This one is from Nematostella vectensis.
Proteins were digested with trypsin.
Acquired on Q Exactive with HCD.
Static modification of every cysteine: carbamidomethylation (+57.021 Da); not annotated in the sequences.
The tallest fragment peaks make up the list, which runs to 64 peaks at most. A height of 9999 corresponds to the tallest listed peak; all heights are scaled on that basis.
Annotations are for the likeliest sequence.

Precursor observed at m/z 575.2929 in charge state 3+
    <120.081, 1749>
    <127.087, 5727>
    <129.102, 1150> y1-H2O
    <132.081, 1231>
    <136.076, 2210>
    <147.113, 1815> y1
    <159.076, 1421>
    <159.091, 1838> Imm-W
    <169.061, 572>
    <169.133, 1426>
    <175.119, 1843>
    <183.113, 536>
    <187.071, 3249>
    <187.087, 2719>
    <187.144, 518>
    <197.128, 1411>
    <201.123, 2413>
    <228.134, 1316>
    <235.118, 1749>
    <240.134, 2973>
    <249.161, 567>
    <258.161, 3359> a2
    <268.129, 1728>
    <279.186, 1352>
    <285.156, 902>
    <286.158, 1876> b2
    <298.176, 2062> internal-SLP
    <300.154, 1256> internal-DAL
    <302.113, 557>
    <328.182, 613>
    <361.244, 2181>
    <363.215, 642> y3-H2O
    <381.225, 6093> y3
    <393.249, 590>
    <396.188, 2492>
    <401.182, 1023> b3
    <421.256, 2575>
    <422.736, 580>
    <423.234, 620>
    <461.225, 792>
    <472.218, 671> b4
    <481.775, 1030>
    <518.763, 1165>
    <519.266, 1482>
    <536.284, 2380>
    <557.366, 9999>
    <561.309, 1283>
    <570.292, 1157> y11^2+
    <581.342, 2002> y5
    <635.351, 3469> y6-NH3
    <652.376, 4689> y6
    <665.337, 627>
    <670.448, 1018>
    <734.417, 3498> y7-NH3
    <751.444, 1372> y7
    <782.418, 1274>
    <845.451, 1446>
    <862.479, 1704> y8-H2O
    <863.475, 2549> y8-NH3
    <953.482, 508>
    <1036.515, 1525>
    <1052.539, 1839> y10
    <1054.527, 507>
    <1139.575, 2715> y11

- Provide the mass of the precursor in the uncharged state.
  With 1.00728 as the proton mass, (m/z − 1.00728) × 3 = 1722.857 Da.

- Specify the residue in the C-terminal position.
  Residue: lysine (K).

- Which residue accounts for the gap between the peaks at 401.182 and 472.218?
  The difference is 71.036, which corresponds to alanine (A), residue mass 71.037.

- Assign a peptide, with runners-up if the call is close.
  1) VWDALSGDEVASLPHK	secure

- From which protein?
  Serine-threonine kinase receptor-associated protein (NEMVEDRAFT_v1g150238, A7T8I0), residues 84 to 99.